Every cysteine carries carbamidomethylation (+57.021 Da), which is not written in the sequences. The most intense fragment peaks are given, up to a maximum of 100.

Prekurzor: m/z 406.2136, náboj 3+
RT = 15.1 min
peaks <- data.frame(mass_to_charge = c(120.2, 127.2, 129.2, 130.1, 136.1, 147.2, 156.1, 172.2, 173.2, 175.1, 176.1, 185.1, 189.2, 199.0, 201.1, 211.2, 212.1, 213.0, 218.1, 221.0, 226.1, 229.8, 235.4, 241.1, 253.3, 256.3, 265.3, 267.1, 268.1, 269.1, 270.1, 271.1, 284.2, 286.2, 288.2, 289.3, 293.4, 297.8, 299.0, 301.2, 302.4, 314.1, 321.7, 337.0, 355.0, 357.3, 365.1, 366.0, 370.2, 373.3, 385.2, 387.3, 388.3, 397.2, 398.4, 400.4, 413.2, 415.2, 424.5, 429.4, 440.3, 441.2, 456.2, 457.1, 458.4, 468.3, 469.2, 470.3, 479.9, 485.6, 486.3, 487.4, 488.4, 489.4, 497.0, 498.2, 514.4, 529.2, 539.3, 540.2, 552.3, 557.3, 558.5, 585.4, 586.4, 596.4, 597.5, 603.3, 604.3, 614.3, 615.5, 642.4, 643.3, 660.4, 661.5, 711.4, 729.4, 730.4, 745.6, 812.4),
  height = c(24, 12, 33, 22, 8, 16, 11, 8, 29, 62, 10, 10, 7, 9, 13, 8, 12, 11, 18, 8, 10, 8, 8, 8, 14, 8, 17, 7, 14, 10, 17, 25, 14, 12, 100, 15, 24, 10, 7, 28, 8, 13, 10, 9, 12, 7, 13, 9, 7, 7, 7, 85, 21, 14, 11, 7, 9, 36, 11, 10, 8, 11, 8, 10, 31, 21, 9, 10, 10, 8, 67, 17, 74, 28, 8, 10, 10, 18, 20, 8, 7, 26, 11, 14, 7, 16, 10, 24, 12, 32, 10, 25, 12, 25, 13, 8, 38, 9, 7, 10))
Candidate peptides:
1. EREAAGDTVIR: 99%
Chemical formula: C49H85N17O19; Calculated mass: 1215.6208 Da; Intensity explained: 44%; Backbone bonds with an ion: 9 of 10; Precursor neutral mass: 1215.619 Da
Assignments: y(2) at 288.2 | y(3) at 387.3 | y(4) at 488.4 | b(4) at 486.3 | y(1) at 175.1 | b(7) at 729.4 | b(3) at 415.2 | b(6) at 614.3 | y(4) isotope at 489.4 | b(5) at 557.3 | y(6) at 660.4 | y(5) at 603.3 | b(4)-H2O at 468.3 | y(3) isotope at 388.3 | b(4) isotope at 487.4 | b(3)-H2O at 397.2 | y(6) isotope at 661.5 | y(5) isotope at 604.3 | b(2) at 286.2 | b(5) isotope at 558.5 | b(6) isotope at 615.5 | b(7) isotope at 730.4 | prec-H2O^3+ at 400.4 | y(3)-NH3 at 370.2

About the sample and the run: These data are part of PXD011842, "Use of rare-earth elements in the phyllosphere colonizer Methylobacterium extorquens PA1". The sample originates from Methylorubrum extorquens PA1. The sample: strain: PA1; material: bacterial cells; setting: in planta (Arabidopsis thaliana phyllosphere). Digest: trypsin. Mass spectrometer: Orbitrap Fusion. Fragmentation method: HCD. MS2 resolution: low (0.5 m/z tolerance).